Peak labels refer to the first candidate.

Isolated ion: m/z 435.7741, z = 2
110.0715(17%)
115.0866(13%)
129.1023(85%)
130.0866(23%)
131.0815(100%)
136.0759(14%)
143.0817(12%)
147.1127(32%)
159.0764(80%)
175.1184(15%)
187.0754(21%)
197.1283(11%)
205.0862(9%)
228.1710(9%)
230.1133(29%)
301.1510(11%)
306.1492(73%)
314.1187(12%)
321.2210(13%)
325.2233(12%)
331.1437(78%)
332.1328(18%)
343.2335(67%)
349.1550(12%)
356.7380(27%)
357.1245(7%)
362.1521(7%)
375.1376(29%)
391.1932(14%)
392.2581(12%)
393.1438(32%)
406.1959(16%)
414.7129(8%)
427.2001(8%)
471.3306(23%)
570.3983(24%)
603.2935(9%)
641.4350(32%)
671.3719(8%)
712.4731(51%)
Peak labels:
y1 147.1127
y3 343.2335
y4 471.3306
y5 570.3983
y6 641.4350
y6++ 321.2210
y7 712.4731
y7++ 356.7380
y8++ 392.2581
b2 159.0764
b3 230.1133
b4 301.1510
y1-H2O 129.1023
y1-NH3 130.0866
y2-H2O 228.1710
y3-H2O 325.2233
a2 131.0815
int. AA-CO 115.0866
int. AA 143.0817
int. PV 197.1283
Matches:
1. SAAAVKPVK	99%
Modified residues: none
Share of listed intensity explained: 62%
Backbone bonds with an ion: 7 of 8
Source protein: RNA binding protein (SHCRBa_261_O20_R_230, A0A059PZ64)
Location: 11-19
Residues the ladder does not order: P7-V8

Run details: The proteins underwent trypsin digestion. Instrument | Q Exactive.